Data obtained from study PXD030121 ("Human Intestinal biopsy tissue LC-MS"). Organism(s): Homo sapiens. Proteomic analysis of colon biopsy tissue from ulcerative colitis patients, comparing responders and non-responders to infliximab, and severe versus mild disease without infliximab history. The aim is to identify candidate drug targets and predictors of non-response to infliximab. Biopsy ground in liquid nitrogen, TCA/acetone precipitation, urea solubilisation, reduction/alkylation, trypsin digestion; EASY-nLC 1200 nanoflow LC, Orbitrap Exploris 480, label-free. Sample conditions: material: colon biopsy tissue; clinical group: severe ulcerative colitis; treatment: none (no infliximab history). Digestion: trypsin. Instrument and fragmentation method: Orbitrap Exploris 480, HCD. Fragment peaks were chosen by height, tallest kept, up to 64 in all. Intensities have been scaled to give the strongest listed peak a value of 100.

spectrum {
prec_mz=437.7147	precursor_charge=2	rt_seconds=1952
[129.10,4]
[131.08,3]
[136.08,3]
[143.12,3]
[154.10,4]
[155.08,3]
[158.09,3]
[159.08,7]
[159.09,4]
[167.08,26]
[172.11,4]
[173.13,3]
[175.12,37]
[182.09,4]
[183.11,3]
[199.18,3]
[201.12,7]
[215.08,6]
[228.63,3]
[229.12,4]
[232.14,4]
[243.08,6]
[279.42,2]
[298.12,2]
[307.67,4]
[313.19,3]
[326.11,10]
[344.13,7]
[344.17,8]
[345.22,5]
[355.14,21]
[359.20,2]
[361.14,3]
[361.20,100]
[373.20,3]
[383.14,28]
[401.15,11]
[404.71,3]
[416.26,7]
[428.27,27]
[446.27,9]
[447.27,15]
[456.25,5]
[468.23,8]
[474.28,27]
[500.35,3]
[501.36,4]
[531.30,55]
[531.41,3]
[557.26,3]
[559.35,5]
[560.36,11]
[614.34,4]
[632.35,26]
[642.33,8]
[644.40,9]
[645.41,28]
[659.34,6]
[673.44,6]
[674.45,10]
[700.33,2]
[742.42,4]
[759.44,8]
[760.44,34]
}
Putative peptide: (pyro)-EMTGIWR 0.65 or (pyro)-EMTGLWR 0.05
Mass alone cannot separate the I and L versions.
Assignments, assuming the first:
internal TG-CO: 131.08
y1-NH3: 158.09
internal TG: 159.08
imm. W: 159.09
y1: 175.12
a2: 215.08
b2: 243.08
y5-H2O 2+: 307.67
b3-H2O: 326.11
b3: 344.13
y2-NH3: 344.17
y2: 361.20
y6-H2O 2+: 373.20
b4-H2O: 383.14
b4: 401.15
y3: 474.28
y4: 531.30
y5-H2O: 614.34
y5: 632.35